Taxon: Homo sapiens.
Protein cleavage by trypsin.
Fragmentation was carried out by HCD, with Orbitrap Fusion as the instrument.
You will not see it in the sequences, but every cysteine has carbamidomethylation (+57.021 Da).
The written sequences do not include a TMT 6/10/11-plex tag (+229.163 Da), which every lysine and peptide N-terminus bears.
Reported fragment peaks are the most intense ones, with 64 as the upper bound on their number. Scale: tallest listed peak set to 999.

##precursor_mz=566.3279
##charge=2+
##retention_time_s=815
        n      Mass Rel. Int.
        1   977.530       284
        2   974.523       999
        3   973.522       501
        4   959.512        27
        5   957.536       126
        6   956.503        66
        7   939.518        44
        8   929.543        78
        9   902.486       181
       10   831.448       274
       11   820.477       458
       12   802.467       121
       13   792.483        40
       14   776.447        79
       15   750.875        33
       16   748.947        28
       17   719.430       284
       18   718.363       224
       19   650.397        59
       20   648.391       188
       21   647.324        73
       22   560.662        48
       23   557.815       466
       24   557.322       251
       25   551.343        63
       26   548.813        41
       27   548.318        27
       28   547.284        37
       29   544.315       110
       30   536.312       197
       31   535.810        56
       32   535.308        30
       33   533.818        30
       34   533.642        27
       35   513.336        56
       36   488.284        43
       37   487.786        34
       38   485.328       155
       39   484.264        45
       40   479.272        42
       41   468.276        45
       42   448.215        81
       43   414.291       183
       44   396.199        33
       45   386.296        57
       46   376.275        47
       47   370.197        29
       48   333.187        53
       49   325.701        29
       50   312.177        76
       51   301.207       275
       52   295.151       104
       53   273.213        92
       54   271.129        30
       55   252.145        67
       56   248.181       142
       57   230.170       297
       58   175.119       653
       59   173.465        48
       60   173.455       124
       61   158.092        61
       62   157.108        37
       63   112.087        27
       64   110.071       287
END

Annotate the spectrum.
175.119	y1 +R
312.177	y2 +H
484.264	y4 +AT
647.324	y5 +Y
718.363	y6 +A
831.448	y7 +I
301.207	b1 +A
414.291	b2 +I
485.328	b3 +A
648.391	b4 +Y
719.430	b5 +A
820.477	b6 +T
957.536	b7 +H
479.272	b7++
157.108	y1-H2O
158.092	y1-NH3
295.151	y2-NH3
396.199	y3-NH3
802.467	b6-H2O
939.518	b7-H2O
273.213	a1
386.296	a2
792.483	a6
929.543	a7
557.322	prec-H2O++
557.815	prec-NH3++
110.071	imm. H
112.087	imm. R-NH3
230.170	whole tag

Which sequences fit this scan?
AIAYATHR (very high, 99%)

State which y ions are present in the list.
y1, y2, y4, y5, y6 and y7.

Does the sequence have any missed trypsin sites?
No, none.

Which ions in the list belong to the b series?
b1, b2, b3, b4, b5, b6 and b7.